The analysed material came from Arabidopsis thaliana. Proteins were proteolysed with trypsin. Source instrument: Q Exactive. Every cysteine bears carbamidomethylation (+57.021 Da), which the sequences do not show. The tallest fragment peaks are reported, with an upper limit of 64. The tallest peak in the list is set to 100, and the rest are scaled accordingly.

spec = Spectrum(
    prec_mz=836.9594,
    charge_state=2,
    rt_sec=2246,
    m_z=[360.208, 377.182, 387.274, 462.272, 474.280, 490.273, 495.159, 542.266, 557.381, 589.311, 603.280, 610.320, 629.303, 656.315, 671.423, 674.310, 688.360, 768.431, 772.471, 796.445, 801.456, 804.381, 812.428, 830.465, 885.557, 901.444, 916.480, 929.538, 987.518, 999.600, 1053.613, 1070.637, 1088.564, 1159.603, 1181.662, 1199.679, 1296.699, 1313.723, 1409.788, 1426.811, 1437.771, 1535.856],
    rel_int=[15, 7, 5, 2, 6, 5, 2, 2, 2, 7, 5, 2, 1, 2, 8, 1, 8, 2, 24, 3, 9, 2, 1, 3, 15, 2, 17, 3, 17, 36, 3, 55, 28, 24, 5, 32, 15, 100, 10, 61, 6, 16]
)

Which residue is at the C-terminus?
Arginine (R).

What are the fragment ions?
y3+ +LVR 387.27
y5+ +AV 557.38
y6+ +N 671.42
y7+ +T 772.47
y8+ +L 885.56
y9+ +N 999.60
y10+ +A 1070.64
y11+ +E 1199.68
y12+ +N 1313.72
y13+ +L 1426.81
b5+ 603.28
b8+ +ANL 901.44
y10-NH3+ 1053.61
y11-H2O+ 1181.66
y12-NH3+ 1296.70
y13-NH3+ 1409.79
b6-CH4SO+ 610.32
b6-H2O+ 656.32

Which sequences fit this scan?
M[Oxidation]VLNEANLTNAVLVR, very high, 99%

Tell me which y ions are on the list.
y3, y5, y6, y7, y8, y9, y10, y11, y12 and y13.

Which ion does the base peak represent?
The annotation at m/z 1313.723 is y12+, which stands for the last 12 residues (NEANLTNAVLVR), charge 1+.

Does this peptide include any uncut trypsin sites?
No.